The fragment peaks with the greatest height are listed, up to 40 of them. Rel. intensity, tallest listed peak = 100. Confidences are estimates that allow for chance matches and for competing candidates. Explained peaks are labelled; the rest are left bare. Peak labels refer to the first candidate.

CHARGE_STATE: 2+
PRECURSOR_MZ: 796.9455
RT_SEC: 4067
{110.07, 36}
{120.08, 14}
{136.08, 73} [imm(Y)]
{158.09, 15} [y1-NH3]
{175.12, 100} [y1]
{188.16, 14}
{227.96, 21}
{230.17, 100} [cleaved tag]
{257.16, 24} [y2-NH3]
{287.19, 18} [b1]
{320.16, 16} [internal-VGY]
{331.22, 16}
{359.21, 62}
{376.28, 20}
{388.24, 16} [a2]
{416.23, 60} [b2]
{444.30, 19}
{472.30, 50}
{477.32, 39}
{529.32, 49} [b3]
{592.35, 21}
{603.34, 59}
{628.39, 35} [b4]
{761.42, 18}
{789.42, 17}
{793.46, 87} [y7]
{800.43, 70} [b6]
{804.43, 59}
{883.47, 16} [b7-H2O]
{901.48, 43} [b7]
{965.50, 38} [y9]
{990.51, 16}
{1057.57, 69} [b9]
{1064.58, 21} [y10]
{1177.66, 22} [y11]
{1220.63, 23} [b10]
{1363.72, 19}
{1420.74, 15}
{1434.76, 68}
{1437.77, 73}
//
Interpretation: (+229.16)-GELVGDTVGYVVR
Certainty: 99%
PTMs: a TMT 6/10/11-plex tag on the N-terminus
Theoretical neutral mass: 1591.8773 Da
Precursor error: -0.5 ppm
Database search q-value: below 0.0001
From protein: RNA helicase (cg3225, Q9VR29)
Protein positions: 117-129
Taxon: Drosophila melanogaster
Observed mass: 1591.876 Da
Order not shown by the fragments: G5-D6, V8-G9

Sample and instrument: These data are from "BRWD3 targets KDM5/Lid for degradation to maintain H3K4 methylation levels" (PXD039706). The sample under study is from Drosophila melanogaster. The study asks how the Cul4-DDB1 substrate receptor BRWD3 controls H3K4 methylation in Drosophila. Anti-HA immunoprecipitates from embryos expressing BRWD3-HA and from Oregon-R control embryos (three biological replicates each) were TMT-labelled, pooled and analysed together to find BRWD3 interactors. Recorded for this sample: material: embryos; time: 18-24 h after egg laying; extract: anti-HA immunoprecipitation; mixed conditions: BRWD3-HA IP and Oregon-R control IP, 3 replicates each. The peptides come from proteins digested with trypsin. The spectra come from Orbitrap Fusion, and fragmentation was by HCD.